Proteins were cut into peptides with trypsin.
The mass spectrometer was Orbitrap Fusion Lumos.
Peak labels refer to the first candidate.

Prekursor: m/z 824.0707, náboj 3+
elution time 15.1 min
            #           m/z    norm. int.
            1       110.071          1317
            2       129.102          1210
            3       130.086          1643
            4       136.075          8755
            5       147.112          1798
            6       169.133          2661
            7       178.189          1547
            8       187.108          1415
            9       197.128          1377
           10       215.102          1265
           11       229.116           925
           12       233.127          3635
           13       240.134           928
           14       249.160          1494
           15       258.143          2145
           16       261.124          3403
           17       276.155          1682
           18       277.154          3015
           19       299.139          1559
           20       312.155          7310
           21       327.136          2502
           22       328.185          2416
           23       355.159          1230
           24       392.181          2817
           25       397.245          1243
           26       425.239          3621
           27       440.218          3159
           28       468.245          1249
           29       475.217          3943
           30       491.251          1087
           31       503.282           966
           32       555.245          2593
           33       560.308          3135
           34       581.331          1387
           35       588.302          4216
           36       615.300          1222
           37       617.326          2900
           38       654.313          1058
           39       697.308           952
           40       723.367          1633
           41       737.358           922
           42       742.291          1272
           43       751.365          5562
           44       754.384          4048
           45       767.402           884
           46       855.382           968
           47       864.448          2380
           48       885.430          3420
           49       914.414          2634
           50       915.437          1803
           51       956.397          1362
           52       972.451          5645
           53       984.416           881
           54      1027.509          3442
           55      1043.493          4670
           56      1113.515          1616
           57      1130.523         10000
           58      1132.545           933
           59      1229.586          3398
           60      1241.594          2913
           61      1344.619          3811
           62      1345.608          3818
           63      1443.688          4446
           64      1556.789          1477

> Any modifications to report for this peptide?
No, none.

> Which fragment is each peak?
mz,ion
110.071,H immonium
129.102,y(1)-H2O
130.086,y(1)-NH3
136.075,Y immonium
147.112,y(1)
169.133,internal-PV-CO
187.108,internal-VS
197.128,internal-PV
215.102,internal-VD
229.116,internal-DL
233.127,a(2)
249.160,internal-LY-CO
258.143,y(2)-H2O
261.124,b(2)
276.155,y(2)
277.154,internal-LY
299.139,internal-YY-CO
312.155,internal-PVD
327.136,internal-YY
328.185,internal-VDL
392.181,internal-DLY
425.239,internal-PVDL
440.218,internal-LYY
475.217,b(4)
491.251,internal-VDLY
503.282,y(4)
555.245,internal-DLYY
560.308,a(5)
588.302,b(5)
615.300,y(11)++
617.326,y(5)
723.367,a(6)
737.358,y(6)-NH3
751.365,b(6)
754.384,y(6)
885.430,y(7)
972.451,y(8)
1027.509,b(8)
1043.493,y(9)
1130.523,y(10)
1229.586,y(11)
1344.619,y(12)
1443.688,y(13)

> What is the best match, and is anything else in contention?
1. YPVDLYYLVDVSASMHNNIEK 98%

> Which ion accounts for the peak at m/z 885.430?
That's y(7) at m/z 885.430, in other words the last 7 residues (MHNNIEK), charge 1+.

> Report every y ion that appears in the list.
y1, y2, y4, y5, y6, y7, y8, y9, y10, y11, y12 and y13.